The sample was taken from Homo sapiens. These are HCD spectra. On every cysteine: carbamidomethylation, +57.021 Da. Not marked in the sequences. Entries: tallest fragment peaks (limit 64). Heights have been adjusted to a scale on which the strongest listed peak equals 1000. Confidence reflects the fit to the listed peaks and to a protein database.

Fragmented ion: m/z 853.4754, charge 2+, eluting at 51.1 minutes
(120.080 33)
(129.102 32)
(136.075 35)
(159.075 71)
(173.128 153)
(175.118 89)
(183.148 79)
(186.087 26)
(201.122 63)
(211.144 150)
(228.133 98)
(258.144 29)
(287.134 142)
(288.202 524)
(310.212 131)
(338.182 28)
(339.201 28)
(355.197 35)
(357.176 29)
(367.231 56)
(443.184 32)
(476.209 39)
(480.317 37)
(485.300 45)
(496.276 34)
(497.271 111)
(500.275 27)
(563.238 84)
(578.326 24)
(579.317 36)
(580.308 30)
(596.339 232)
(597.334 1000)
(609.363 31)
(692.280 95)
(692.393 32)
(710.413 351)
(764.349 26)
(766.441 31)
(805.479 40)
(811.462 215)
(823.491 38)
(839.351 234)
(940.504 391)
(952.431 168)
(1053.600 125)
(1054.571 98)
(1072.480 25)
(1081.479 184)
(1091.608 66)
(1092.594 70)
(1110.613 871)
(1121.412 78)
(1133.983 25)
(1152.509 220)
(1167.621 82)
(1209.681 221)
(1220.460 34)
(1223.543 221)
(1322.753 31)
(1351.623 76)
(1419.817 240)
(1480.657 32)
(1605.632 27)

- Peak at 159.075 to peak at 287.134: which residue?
  The step is 128.059; glutamine (Q) has residue mass 128.059 and matches it.

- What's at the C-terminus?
  Arginine, symbol R.

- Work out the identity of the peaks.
  y1: 175.118
y2: 288.202
y4: 500.275
y5: 597.334
y6: 710.413
y7: 811.462
y8: 940.504
y9: 1053.600
y10: 1110.613
y11: 1209.681
y12: 1322.753
y13: 1419.817
b2: 159.075
b3: 287.134
b5: 497.271
b6: 596.339
b8: 766.441
y5-NH3: 580.308
b6-H2O: 578.326
b6-NH3: 579.317
b11-H2O: 1091.608
b11-NH3: 1092.594
int. PL-CO: 183.148
int. GQ: 186.087
int. PL: 211.144
int. PLV: 310.212
int. QPL: 339.201
int. PLVG: 367.231
int. PLVGI: 480.317
int. PLVGIE: 609.363

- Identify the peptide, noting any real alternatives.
  TGQPLVGIETLPPDLR (prob. 99%)
Likely co-fragmented peptide: LNEQAAELFESGEDR (2+), giving b2 228.133, b3 357.176, y4 476.209, y5 563.238, y6 692.280, y7 839.351, y8 952.431, y9 1081.479, y10 1152.509, y11 1223.543, y13 1480.657